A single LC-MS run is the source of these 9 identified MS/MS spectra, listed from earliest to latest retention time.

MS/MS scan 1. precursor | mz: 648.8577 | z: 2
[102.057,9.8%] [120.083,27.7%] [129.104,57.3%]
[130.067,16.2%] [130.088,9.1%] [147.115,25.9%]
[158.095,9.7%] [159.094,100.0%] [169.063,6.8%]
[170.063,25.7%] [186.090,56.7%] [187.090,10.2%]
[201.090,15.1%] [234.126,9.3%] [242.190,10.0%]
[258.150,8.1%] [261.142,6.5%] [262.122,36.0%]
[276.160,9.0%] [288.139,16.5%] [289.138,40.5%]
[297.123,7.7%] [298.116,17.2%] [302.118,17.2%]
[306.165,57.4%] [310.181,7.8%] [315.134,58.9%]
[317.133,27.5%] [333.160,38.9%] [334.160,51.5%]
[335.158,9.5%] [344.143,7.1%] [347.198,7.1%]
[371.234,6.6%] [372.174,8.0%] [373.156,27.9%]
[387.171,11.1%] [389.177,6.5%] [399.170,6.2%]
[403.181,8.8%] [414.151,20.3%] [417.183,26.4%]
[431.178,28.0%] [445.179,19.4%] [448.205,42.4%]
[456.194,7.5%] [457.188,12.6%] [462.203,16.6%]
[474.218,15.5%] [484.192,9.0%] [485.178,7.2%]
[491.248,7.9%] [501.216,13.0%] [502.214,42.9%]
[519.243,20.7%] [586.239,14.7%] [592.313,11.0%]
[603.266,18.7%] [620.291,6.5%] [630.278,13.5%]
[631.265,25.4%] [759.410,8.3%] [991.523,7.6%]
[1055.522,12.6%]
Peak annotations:
* 147.115 = y1 +K
* 310.181 = y2 +Y
* 1055.522 = y8
* 592.313 = y9^2 +K
* 242.190 = b2 +LK
* 371.234 = b3 +E
* 759.410 = b6 +IM[Oxidation]Q
* 129.104 = y1-H2O
* 130.088 = y1-NH3
* 991.523 = y8-CH4SO
* 102.057 = Imm-E
Suggested sequence: LKEIM[Oxidation]QDIYK
Probability: 90%
Close rivals: none
Molecular formula: C58H97N13O18S; Mass error: +16.4 ppm; Species: Brochothrix thermosphacta; Precursor neutral mass: 1295.701 Da; Order not fixed by the main ion series: I4-Q6, D7-I8

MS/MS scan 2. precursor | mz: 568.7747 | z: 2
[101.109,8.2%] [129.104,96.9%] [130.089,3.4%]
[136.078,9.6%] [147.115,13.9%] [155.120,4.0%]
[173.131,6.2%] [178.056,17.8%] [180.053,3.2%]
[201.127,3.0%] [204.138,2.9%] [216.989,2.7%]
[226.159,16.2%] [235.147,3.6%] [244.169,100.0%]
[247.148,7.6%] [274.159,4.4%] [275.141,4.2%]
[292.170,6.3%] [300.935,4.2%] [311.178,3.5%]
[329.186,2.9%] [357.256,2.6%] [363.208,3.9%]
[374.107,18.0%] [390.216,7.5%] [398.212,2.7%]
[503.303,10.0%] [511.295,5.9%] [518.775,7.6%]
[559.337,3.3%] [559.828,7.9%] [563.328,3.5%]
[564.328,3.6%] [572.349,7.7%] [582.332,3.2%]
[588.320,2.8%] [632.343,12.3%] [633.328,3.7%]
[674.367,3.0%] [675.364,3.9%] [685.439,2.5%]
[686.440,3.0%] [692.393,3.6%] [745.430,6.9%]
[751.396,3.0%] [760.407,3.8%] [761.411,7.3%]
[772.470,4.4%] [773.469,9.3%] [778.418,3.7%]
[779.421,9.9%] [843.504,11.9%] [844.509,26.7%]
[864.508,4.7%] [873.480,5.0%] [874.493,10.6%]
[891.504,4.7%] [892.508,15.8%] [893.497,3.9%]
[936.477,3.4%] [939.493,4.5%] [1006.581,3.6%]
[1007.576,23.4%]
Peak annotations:
* 390.216 = y3 +TNR
* 503.303 = y4 +L
* 632.343 = y5 +E
* 745.430 = y6 +L
* 374.107 = b3-H2O
Suggested sequence: EDM[Oxidation]LELTNR
Probability: 90%
Close rivals: none
Molecular formula: C45H77N13O19S; Mass error: +14.9 ppm; Precursor neutral mass: 1135.535 Da; Order not fixed by the main ion series: E1-M3, T7-R9

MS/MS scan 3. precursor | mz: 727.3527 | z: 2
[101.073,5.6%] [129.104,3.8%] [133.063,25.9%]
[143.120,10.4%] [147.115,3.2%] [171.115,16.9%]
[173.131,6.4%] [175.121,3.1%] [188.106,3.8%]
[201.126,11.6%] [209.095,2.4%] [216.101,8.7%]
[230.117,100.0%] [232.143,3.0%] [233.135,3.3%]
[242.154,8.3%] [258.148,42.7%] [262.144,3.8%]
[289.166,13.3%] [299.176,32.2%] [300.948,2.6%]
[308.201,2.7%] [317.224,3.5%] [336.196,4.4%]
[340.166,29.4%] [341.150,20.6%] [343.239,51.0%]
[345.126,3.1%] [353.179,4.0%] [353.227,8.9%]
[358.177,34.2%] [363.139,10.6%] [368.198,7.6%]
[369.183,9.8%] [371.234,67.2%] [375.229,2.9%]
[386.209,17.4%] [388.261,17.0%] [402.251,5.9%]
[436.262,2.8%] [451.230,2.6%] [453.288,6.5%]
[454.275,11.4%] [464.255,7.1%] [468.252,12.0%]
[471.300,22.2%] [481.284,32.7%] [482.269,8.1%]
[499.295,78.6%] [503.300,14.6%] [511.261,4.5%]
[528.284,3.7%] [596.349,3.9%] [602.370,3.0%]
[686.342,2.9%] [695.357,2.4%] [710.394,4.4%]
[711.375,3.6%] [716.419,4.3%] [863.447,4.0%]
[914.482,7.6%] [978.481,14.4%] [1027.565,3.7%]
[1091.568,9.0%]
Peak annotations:
* 175.121 = y1 +R
* 232.143 = y2 +G
* 289.166 = y3 +G
* 402.251 = y4 +L
* 503.300 = y5 +T
* 602.370 = y6 +V
* 716.419 = y7 +N
* 863.447 = y8 +M[Oxidation]
* 978.481 = y9 +D
* 1091.568 = y10 +I
* 216.101 = b2 +NT
* 363.139 = b3 +M[Oxidation]
* 914.482 = y9-CH4SO
* 1027.565 = y10-CH4SO
* 345.126 = b3-H2O
* 188.106 = a2
* 695.357 = precursor-CH4SO^2
Suggested sequence: NTM[Oxidation]IDM[Oxidation]NVTLGGR
Probability: 90%
Close rivals: none
Molecular formula: C57H100N18O22S2; Mass error: +14.3 ppm; Species: Brochothrix thermosphacta; Precursor neutral mass: 1452.691 Da; Order not fixed by the main ion series: N1-T2

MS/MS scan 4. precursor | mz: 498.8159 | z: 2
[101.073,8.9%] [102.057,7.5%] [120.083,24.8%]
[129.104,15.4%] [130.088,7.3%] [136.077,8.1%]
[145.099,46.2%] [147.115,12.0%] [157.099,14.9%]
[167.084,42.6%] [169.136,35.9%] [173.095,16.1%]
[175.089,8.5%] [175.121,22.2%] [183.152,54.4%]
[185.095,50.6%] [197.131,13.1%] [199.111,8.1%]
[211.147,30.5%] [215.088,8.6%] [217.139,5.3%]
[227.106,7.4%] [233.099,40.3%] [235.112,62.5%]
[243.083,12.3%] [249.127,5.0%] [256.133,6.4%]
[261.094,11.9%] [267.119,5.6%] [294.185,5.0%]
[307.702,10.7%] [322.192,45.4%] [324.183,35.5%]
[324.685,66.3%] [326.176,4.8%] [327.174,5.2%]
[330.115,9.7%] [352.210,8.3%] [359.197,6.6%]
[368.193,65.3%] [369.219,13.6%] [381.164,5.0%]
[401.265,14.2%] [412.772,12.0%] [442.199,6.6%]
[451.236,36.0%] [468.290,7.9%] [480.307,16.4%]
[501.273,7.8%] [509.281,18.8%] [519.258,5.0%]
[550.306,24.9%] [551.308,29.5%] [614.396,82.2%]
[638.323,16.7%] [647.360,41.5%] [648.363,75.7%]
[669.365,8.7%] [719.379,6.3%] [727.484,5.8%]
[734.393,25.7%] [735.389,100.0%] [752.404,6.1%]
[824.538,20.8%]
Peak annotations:
* 147.115 = y1 +K
* 614.396 = y6
* 307.702 = y6^2
* 727.484 = y7 +L
* 824.538 = y8 +P
* 412.772 = y8^2
* 173.095 = b2 +TA
* 129.104 = y1-H2O
* 130.088 = y1-NH3
* 145.099 = a2
Suggested sequence: TAPLPTVAVK
Probability: 90%
Close rivals: none
Molecular formula: C46H81N11O13; Mass error: +15.8 ppm; Species: Brochothrix thermosphacta; Precursor neutral mass: 995.617 Da; Order not fixed by the main ion series: T1-A2, P5-V9
Likely interfering peptide: EMSPVEFR (2+), giving y1 175.121, b2 261.094, y2 322.192, y3 451.236, y4 550.306, y5 647.360, y6 734.393

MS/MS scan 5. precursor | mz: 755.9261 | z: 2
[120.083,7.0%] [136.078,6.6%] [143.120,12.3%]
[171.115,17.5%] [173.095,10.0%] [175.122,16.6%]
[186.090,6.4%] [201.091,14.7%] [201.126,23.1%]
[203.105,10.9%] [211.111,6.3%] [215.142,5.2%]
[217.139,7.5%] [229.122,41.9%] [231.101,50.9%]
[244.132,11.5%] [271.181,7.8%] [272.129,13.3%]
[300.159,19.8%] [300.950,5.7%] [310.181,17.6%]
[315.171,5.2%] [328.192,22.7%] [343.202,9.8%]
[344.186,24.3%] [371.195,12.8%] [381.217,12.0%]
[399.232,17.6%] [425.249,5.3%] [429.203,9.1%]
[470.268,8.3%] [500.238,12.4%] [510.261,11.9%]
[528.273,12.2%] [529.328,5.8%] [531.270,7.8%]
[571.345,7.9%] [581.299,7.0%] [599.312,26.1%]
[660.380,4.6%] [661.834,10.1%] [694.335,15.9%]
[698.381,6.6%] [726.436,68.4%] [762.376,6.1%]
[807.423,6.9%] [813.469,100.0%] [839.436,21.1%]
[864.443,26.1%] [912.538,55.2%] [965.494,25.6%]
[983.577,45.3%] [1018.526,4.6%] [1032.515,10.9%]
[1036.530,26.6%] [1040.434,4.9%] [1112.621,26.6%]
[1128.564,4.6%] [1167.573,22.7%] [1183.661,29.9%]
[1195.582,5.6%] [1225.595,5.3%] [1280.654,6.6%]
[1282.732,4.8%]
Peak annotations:
* 175.122 = y1 +R
* 726.436 = y8
* 813.469 = y9 +S
* 912.538 = y10 +V
* 983.577 = y11 +A
* 1112.621 = y12 +E
* 1183.661 = y13 +A
* 1282.732 = y14 +V
* 229.122 = b2 +EV
* 328.192 = b3 +V
* 399.232 = b4 +A
* 528.273 = b5 +E
* 599.312 = b6 +A
* 698.381 = b7 +V
* 211.111 = b2-H2O
* 310.181 = b3-H2O
* 381.217 = b4-H2O
* 510.261 = b5-H2O
* 581.299 = b6-H2O
* 201.126 = a2
* 143.120 = int(VA-CO)
* 171.115 = int(VA)
* 173.095 = int(AE-CO)
* 201.091 = int(AE)
* 272.129 = int(AEA)
* 300.159 = int(VAE)
* 371.195 = int(VAEA)
Suggested sequence: EVVAEAVSPAAAAAVR
Probability: 99%
Close rivals: none
Molecular formula: C65H111N19O22; Mass error: +14.9 ppm; Species: Brochothrix thermosphacta; Precursor neutral mass: 1509.838 Da; Order not fixed by the main ion series: E1-V2, P9-V15
Likely interfering peptide: TEIMATGLYNQNR (2+), giving b2 231.101, b3 344.186, y4 531.270, y5 694.335, y6 807.423, y7 864.443, y8 965.494, y9 1036.530, y10 1167.573, y11 1280.654

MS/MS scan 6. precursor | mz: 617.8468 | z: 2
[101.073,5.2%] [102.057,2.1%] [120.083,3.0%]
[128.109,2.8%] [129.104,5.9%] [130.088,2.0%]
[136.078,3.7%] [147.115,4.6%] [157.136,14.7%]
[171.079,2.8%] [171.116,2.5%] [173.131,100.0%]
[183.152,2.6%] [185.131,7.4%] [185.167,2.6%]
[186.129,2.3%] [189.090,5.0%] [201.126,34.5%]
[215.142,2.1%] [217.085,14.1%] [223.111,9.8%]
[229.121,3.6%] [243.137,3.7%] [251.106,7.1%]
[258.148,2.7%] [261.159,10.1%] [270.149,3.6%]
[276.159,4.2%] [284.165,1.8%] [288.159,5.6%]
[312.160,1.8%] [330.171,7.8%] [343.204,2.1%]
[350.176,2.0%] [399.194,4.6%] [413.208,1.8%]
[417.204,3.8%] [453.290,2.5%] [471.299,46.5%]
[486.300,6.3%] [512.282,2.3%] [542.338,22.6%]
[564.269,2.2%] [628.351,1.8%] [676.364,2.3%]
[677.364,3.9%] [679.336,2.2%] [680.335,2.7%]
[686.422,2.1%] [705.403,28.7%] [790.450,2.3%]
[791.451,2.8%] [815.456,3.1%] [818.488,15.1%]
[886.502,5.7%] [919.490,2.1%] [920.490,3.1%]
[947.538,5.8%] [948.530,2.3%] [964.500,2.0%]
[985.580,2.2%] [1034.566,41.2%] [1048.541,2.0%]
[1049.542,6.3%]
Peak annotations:
* 147.115 = y1 +K
* 261.159 = y3 +GG
* 471.299 = y5 +PI
* 542.338 = y6 +A
* 705.403 = y7 +Y
* 818.488 = y8 +L
* 947.538 = y9 +E
* 1034.566 = y10 +S
* 201.126 = b2 +TV
* 288.159 = b3 +S
* 417.204 = b4 +E
* 129.104 = y1-H2O
* 130.088 = y1-NH3
* 270.149 = b3-H2O
* 399.194 = b4-H2O
* 512.282 = b5-H2O
* 173.131 = a2
* 171.116 = int(IG)
* 189.090 = int(SE-CO)
* 215.142 = int(EL-CO)
* 217.085 = int(SE)
* 243.137 = int(EL)
* 312.160 = int(SEL-H2O)
* 330.171 = int(SEL)
* 102.057 = Imm-E
* 136.078 = Imm-Y
Suggested sequence: TVSELYAPIGGK
Probability: 99%
Close rivals: none
Molecular formula: C56H91N13O18; Mass error: +15.0 ppm; Species: Brochothrix thermosphacta; Precursor neutral mass: 1233.679 Da; Order not fixed by the main ion series: T1-V2, P8-I9

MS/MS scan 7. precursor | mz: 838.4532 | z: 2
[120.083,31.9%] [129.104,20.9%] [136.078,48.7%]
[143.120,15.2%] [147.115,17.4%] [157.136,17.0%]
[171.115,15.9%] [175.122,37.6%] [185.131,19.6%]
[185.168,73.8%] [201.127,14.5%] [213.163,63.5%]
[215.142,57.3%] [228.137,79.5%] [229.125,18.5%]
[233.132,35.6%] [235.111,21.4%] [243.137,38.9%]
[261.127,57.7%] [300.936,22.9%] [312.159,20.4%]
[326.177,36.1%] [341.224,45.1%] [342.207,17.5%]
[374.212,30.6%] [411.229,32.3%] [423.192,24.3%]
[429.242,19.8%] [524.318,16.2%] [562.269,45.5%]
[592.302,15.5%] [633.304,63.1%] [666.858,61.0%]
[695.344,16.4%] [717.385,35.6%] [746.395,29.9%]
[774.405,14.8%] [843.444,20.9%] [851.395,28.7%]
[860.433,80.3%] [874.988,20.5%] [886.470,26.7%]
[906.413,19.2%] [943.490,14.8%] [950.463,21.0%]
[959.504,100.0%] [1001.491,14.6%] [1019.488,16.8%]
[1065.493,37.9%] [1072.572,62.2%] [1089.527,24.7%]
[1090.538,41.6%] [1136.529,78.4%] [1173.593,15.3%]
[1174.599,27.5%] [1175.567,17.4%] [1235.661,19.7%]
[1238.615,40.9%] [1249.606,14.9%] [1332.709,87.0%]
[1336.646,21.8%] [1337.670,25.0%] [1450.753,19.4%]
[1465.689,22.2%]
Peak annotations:
* 175.122 = y1 +R
* 562.269 = y6
* 633.304 = y7 +A
* 746.395 = y8 +L
* 860.433 = y9 +N
* 959.504 = y10 +V
* 1235.661 = y12 +YI
* 1332.709 = y13 +P
* 666.858 = y13^2
* 243.137 = b2 +EI
* 717.385 = b6
* 326.177 = b3-H2O
* 215.142 = a2
* 374.212 = int(PYI)
* 136.078 = Imm-Y
Suggested sequence: EITPYIVNLAGGEGSR
Probability: 90%
Close rivals: none
Molecular formula: C73H118N20O25; Mass error: +20.4 ppm; Species: Brochothrix thermosphacta; Precursor neutral mass: 1674.892 Da; Order not fixed by the main ion series: E1-I2, Y5-I6, G11-S15
Likely interfering peptide: LVESIADVDEAIM[Oxidation]EK (2+), giving y1 147.115, b2 213.163, b3 342.207, b4 429.242, y7 851.395, y8 950.463, y9 1065.493, y10 1136.529, y12 1336.646, y13 1465.689

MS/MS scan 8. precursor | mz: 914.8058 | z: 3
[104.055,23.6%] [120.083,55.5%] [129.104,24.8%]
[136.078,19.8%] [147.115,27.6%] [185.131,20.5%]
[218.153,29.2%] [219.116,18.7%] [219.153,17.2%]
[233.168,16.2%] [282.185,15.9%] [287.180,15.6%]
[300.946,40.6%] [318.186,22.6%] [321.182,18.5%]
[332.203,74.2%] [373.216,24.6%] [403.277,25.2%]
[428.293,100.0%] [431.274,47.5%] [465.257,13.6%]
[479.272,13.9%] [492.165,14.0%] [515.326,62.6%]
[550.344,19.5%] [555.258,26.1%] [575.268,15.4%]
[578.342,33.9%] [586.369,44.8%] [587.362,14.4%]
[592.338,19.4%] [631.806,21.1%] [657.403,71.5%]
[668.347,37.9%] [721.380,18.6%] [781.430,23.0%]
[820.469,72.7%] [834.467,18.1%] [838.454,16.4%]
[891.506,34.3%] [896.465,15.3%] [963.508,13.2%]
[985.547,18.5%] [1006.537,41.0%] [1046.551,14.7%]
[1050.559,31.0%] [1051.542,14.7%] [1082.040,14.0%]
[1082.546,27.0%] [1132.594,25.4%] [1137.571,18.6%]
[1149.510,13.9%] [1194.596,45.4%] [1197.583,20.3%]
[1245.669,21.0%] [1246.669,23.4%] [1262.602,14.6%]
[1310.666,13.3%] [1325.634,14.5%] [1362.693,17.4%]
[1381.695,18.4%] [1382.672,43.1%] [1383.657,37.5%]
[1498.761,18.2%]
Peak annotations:
* 147.115 = y1 +K
* 321.182 = y3 +SS
* 592.338 = y6 +GTL
* 721.380 = y7 +E
* 834.467 = y8 +L
* 963.508 = y9 +E
* 1050.559 = y10 +S
* 1197.583 = y11 +M[Oxidation]
* 1310.666 = y12 +L
* 1381.695 = y13 +A
* 1149.510 = b9
* 575.268 = b9^2
* 1262.602 = b10 +L
* 631.806 = b10^2
* 129.104 = y1-H2O
* 1246.669 = y12-CH4SO
* 104.055 = Imm-M
* 136.078 = Imm-Y
Suggested sequence: DKIEEEYQNLVALM[Oxidation]SELEGTLSSK
Probability: 90%
Close rivals: none
Molecular formula: C117H192N28O45S; Mass error: +23.3 ppm; Species: Brochothrix thermosphacta; Precursor neutral mass: 2741.396 Da; Order not fixed by the main ion series: D1-N9, G19-L21

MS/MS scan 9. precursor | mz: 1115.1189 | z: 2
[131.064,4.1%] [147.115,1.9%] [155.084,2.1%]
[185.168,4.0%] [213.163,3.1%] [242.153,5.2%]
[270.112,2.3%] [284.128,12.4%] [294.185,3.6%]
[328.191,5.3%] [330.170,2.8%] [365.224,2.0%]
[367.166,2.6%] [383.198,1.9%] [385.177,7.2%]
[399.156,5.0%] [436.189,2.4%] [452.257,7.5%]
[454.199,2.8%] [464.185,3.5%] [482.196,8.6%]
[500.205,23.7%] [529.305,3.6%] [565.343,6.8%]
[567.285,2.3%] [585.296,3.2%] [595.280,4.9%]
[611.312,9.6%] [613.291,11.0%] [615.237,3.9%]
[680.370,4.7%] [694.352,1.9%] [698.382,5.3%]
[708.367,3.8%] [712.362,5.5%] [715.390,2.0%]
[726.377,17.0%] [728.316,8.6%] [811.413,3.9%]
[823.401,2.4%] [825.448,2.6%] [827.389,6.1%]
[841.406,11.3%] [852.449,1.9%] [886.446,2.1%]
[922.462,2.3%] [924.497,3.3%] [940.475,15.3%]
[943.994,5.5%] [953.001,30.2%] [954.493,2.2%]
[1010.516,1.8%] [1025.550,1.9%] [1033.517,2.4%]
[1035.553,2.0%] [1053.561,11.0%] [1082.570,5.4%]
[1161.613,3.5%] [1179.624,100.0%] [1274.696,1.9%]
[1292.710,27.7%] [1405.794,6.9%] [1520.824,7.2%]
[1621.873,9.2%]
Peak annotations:
* 147.115 = y1 +K
* 529.305 = y5
* 715.390 = y6 +W
* 852.449 = y7 +H
* 242.153 = b2 +LQ
Suggested sequence: LQLEYIDLYLIHWPVADK
Probability: 90%
Close rivals: none
Molecular formula: C108H161N23O28; Mass error: +15.7 ppm; Precursor neutral mass: 2228.223 Da; Order not fixed by the main ion series: L1-Q2, L3-I11, P14-D17

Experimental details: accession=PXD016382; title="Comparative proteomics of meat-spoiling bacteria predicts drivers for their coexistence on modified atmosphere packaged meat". The sample: material: bacterial cells; medium: meat simulation medium; time: exponential growth phase. Digestion: trypsin. Instrument: Q Exactive HF-X, HCD.